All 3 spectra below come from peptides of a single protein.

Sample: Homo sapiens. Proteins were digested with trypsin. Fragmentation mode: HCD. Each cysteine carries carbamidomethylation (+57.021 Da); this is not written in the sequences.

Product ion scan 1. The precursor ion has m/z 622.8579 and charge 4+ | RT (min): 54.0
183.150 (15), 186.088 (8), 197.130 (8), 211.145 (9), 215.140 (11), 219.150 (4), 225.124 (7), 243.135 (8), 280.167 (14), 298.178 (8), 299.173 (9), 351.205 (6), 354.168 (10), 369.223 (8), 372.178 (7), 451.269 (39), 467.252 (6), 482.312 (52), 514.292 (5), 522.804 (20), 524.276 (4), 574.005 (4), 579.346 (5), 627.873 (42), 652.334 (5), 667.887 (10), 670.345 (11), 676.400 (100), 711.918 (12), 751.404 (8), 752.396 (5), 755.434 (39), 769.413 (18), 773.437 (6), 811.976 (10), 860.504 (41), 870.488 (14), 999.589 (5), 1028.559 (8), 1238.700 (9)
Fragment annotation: 369.223 y3 +PPR; 482.312 y4 +L; 299.173 y5++ +D; 522.804 y9++; 579.346 y10++ +L; 627.873 y11++ +P; 676.400 y12++ +P; 451.269 y12+++; 711.918 y13++ +A; 755.434 y14++ +S; 811.976 y15++ +L; 860.504 y16++ +P; 574.005 y16+++; 243.135 b2 +EL; 372.178 b3 +E; 670.345 b6 +LGQ; 769.413 b7 +V; 514.292 y9-NH3++; 667.887 y12-NH3++; 225.124 b2-H2O; 354.168 b3-H2O; 467.252 b4-H2O; 524.276 b5-H2O; 652.334 b6-H2O; 751.404 b7-H2O; 215.140 a2; 183.150 int. PL-CO; 186.088 int. GQ; 197.130 int. VP; 211.145 int. PL; 280.167 int. PLS-H2O; 298.178 int. PLS
Candidates:
#1 ELELGQVPLSAPPLPPRPDLPPR - 99%

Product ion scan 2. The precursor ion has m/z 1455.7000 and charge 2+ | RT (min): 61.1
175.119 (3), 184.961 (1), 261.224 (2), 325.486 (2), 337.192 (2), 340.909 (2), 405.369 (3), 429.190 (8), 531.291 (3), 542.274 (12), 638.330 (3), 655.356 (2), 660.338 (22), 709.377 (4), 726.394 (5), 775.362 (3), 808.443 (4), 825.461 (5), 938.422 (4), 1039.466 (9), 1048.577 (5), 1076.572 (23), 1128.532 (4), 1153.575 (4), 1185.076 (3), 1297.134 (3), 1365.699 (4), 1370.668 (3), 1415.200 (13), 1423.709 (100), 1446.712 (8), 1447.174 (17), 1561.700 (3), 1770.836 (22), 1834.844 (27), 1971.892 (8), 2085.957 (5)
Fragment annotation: 175.119 y1 +R; 531.291 y4 +VQE; 660.338 y5 +E; 775.362 y6 +D; 938.422 y7 +Y; 1039.466 y8 +T; 1370.668 y11 +AFL; 1834.844 y15; 1971.892 y16 +H; 2085.957 y17 +N; 1128.532 y19++ +AV; 1185.076 y20++ +L; 429.190 b3 +NWQ; 542.274 b4 +L; 655.356 b5 +L; 726.394 b6 +A; 825.461 b7 +V; 1076.572 b9 +NH; 1770.836 y15-CH4SO; 1297.134 y22-NH3++; 638.330 b5-NH3; 709.377 b6-NH3; 808.443 b7-NH3; 1048.577 a9; 1423.709 precursor-CH4SO++; 1446.712 precursor-H2O++; 1447.174 precursor-NH3++
Candidates:
#1 NWQLLAVNHPGYM[Oxidation]AFLTYDEVQER - 90%

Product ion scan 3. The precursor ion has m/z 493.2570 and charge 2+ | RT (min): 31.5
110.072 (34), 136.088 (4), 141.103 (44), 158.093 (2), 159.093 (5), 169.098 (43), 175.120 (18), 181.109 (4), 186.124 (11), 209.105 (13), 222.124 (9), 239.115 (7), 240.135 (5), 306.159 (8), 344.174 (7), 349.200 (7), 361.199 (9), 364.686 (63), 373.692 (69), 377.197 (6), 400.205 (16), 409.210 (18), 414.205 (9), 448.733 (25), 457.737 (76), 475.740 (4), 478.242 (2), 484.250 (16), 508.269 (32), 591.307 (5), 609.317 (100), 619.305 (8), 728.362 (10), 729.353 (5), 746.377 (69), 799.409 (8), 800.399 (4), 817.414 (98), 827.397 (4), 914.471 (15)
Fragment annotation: 175.120 y1 +R; 361.199 y2 +W; 508.269 y3 +F; 609.317 y4 +T; 746.377 y5 +H; 373.692 y5++; 817.414 y6 +A; 409.210 y6++; 914.471 y7 +P; 457.737 y7++; 169.098 b2 +AP; 240.135 b3 +A; 377.197 b4 +H; 478.242 b5 +T; 158.093 y1-NH3; 344.174 y2-NH3; 591.307 y4-H2O; 728.362 y5-H2O; 729.353 y5-NH3; 364.686 y5-H2O++; 799.409 y6-H2O; 400.205 y6-H2O++; 448.733 y7-H2O++; 222.124 b3-H2O; 141.103 a2; 349.200 a4; 484.250 precursor-H2O++; 181.109 int. AH-CO; 209.105 int. AH; 239.115 int. HT; 306.159 int. PAH; 110.072 imm(H); 159.093 imm(W)
Candidates:
#1 APAHTFWR - 99%

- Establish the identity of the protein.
  E3 ubiquitin-protein ligase CBL-C (CBLC, Q9ULV8).

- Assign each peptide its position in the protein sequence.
  APAHTFWR (154-161), NWQLLAVNHPGYMAFLTYDEVQER (227-250), ELELGQVPLSAPPLPPRPDLPPR (423-445).

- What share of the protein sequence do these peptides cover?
  Covered residues: 55/474 (12%).